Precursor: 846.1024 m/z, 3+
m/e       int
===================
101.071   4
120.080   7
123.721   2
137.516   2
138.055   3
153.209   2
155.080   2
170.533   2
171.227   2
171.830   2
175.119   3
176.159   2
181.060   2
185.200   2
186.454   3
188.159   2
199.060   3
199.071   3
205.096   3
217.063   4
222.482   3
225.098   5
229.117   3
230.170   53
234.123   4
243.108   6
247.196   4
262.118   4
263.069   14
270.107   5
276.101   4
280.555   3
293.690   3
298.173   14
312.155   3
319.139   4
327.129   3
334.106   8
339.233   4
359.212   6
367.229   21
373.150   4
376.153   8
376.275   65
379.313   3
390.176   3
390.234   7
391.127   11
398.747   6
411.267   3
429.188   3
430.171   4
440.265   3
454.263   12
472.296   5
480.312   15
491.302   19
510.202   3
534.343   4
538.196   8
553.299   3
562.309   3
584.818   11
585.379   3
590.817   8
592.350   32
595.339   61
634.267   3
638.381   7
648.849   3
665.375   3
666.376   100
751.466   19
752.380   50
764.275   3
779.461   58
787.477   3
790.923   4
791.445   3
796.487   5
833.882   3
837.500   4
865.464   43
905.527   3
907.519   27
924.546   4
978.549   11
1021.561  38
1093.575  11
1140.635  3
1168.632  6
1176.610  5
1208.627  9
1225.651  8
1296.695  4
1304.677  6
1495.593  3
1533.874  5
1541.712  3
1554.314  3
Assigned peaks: 101.071 [Imm-Q] | 120.080 [Imm-F] | 205.096 [int. FG] | 229.117 [int. LD] | 230.170 [intact tag] | 234.123 [int. NF-CO] | 243.108 [int. QN] | 262.118 [int. NF] | 263.069 [int. M[+15.9949]D] | 276.101 [int. GAM[+15.9949]] | 298.173 [b3^2] | 319.139 [int. NFG] | 334.106 [int. AM[+15.9949]D] | 339.233 [a1] | 367.229 [b1] | 376.153 [int. M[+15.9949]DI] | 376.275 [y1] | 390.176 [int. QNF] | 390.234 [b5^2] | 391.127 [int. GAM[+15.9949]D] | 454.263 [b6^2] | 480.312 [b2] | 491.302 [y2] | 584.818 [b8^2] | 592.350 [y3] | 595.339 [b3] | 638.381 [a4] | 648.849 [b10^2] | 666.376 [b4] | 751.466 [a5] | 752.380 [y4] | 779.461 [b5] | 865.464 [y5] | 907.519 [b6] | 978.549 [y6] | 1021.561 [b7] | 1093.575 [y7] | 1140.635 [a8] | 1168.632 [b8] | 1176.610 [y8-CH4SO] | 1208.627 [b9-NH3] | 1225.651 [b9] | 1296.695 [b10] | 1304.677 [y10-CH4SO] | 1541.712 [b12-NH3]
Candidate peptides:
  [+229.1629]-HLDAIQNFGAM[+15.9949]DILC[+57.0215]TDK[+229.1629], 99%
Molecular formula: C104[13C]8H180N26[15N]2O34S2
Calculated mass: 2535.2867 Da
Precursor mass error: -0.5 ppm
Intensity explained: 81%
Cleavages seen: 17 of 17
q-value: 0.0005
Precursor neutral mass: 2535.285 Da
Residues the ladder does not order: none

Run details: Peptides were generated by digestion with trypsin. Tandem mass spectra were obtained on Orbitrap Fusion Lumos.